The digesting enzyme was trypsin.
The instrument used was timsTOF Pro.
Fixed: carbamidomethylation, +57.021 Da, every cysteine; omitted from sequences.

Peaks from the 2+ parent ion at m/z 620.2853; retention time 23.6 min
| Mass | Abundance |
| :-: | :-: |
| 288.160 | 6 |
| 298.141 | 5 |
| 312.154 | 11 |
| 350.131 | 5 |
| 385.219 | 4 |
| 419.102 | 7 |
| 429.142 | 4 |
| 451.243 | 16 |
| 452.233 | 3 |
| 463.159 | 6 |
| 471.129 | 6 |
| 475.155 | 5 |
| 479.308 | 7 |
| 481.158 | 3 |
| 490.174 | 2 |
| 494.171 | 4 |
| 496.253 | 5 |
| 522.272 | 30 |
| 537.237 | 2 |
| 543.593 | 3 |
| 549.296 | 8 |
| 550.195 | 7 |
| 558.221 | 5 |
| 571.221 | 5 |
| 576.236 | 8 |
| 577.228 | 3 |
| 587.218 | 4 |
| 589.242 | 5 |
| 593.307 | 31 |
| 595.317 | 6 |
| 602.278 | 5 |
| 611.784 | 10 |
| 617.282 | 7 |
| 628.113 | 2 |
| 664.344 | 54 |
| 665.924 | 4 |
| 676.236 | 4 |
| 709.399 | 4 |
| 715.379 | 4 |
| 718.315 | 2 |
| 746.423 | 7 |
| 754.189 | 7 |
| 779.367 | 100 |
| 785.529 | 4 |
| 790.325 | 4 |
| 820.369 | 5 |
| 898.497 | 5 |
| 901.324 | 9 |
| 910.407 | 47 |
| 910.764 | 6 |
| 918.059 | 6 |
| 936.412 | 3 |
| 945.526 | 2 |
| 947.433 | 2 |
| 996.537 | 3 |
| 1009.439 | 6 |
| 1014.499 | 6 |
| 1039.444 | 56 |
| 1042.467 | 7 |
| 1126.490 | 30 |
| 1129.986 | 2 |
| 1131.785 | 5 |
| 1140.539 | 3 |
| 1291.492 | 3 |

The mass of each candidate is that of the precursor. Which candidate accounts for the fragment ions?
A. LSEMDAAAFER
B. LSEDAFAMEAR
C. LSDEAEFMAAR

Best fit: A
How many b and y ions match? 10 for A, 3 for B and 2 for C.

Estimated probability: 0.99
Labelled peaks: 312.154 b3-H2O; 522.272 y4; 558.221 b5-H2O; 576.236 b5; 593.307 y5; 611.784 precursor-NH3 2+; 664.344 y6; 718.315 b7; 779.367 y7; 910.407 y8; 936.412 b9; 1039.444 y9; 1126.490 y10